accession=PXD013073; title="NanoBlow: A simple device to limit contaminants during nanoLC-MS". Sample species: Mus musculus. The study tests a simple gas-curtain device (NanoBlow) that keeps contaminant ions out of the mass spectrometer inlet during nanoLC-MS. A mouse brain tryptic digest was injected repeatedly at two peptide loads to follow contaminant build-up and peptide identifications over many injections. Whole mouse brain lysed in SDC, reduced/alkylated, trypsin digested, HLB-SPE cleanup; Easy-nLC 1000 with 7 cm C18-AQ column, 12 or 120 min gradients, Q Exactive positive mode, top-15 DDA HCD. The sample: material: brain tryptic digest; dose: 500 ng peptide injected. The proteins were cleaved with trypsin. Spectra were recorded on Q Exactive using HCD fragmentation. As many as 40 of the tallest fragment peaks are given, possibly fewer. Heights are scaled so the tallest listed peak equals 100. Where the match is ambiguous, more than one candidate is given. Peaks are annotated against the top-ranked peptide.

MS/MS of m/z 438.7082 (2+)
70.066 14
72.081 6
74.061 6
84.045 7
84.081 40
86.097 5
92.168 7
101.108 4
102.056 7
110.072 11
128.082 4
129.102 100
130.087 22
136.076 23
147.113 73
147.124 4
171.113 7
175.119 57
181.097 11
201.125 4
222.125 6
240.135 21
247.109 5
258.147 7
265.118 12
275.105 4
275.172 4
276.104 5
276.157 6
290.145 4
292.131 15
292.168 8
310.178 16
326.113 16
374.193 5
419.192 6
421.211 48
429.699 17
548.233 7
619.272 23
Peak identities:
- y1, 175.119
- y2, 290.145
- y3, 419.192
- y4, 548.233
- y5, 619.272
- b2, 258.147
- b2-H2O, 240.135
- a1, 102.056
- precursor-H2O^2+, 429.699
- immonium E-H2O, 84.045
- immonium K-NH3, 84.081
- immonium K, 101.108
Proposed peptide: EKAEEDR - 0.99
Molecular formula: C34H57N11O16 | Monoisotopic mass: 875.3985 Da | Precursor error: +3.8 ppm | Bond coverage: 5 of 6 | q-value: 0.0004 | From protein: ATPase inhibitor, mitochondrial (Atp5if1, O35143) | Protein positions: 51-57 | Neutral mass: 875.402 Da